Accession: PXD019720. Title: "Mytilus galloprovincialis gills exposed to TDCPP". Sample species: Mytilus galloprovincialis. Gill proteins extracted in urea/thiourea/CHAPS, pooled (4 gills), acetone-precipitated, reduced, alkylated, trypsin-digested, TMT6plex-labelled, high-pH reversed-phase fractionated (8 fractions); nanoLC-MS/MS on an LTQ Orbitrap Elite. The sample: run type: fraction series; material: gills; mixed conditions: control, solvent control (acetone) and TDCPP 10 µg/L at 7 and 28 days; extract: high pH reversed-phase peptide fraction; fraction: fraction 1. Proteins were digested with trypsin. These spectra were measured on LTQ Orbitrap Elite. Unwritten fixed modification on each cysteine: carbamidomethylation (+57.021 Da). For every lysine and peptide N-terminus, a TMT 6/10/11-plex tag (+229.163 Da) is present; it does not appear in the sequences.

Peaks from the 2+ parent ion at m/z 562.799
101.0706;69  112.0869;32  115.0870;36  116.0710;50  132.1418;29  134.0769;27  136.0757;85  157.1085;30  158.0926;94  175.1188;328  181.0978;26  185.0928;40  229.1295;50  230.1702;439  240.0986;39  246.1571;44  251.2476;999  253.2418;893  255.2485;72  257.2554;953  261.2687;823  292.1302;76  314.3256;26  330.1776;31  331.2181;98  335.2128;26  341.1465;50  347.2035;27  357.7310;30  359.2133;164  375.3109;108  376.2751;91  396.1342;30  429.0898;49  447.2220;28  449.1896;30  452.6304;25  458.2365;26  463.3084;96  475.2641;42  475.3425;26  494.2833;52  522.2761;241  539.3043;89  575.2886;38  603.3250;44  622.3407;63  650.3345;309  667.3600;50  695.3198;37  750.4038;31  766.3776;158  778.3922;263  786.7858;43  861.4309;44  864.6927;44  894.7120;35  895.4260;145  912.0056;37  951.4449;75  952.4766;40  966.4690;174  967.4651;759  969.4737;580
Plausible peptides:
* EYQQTAR | high
Modified residues: only the fixed ones
Monoisotopic mass: 1123.5825 Da
Intensity explained: 29%
Bonds covered: 6 of 6
Organism: Mytilus galloprovincialis
Neutral mass: 1123.583 Da
Peaks accounted for: 175.1188 -> y1, 246.1571 -> y2, 347.2035 -> y3, 475.2641 -> y4, 603.3250 -> y5, 766.3776 -> y6, 359.2133 -> b1, 522.2761 -> b2, 650.3345 -> b3, 778.3922 -> b4, 157.1085 -> y1-H2O, 158.0926 -> y1-NH3, 229.1295 -> y2-NH3, 330.1776 -> y3-NH3, 458.2365 -> y4-NH3, 861.4309 -> b5-H2O, 331.2181 -> a1, 494.2833 -> a2, 622.3407 -> a3, 101.0706 -> immonium Q, 112.0869 -> immonium R-NH3, 136.0757 -> immonium Y, 230.1702 -> tag ion